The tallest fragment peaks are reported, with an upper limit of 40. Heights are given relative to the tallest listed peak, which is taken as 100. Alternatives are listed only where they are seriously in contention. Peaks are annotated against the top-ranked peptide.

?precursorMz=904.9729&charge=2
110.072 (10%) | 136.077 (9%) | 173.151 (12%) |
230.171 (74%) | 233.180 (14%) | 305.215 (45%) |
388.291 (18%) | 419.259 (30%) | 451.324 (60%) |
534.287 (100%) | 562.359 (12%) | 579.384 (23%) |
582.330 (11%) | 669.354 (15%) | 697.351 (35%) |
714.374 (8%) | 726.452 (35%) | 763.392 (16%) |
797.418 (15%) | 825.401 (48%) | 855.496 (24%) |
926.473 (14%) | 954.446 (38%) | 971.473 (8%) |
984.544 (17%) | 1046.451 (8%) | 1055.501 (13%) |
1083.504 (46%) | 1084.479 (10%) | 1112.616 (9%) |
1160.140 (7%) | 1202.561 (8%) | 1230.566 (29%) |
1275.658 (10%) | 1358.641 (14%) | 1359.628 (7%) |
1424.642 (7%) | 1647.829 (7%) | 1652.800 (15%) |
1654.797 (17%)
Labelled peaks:
ion	m/z
b2	534.287
y1	451.324
b4	825.401
b6	1083.504
tag ion	305.215
b5	954.446
b3	697.351
y3	726.452
b1	419.259
b7	1230.566
y4	855.496
y2	579.384
y5	984.544
a3	669.354
a4	797.418
b8	1358.641
a6	1055.501
y2-NH3	562.359
y7	1275.658
immonium Y	136.077
y6	1112.616
Peptide candidates:
1. (tmtpro)-NDYQEEFQK(tmtpro) (prob. 0.99)
Modified residues: a TMTpro tag on the N-terminus and a TMTpro tag on K9
Monoisotopic mass: 1807.9238 Da
Error: +4.1 ppm
Intensity explained: 70%
Cleavages seen: 8 of 8
Protein: Aminopeptidase B (Rnpep, Q8VCT3)
Precursor neutral mass: 1807.931 Da

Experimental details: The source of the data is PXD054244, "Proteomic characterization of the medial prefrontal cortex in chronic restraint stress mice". Taxon: Mus musculus. Sample details: material: medial prefrontal cortex. The peptides come from proteins digested with trypsin. MS instrument: Orbitrap Fusion Lumos.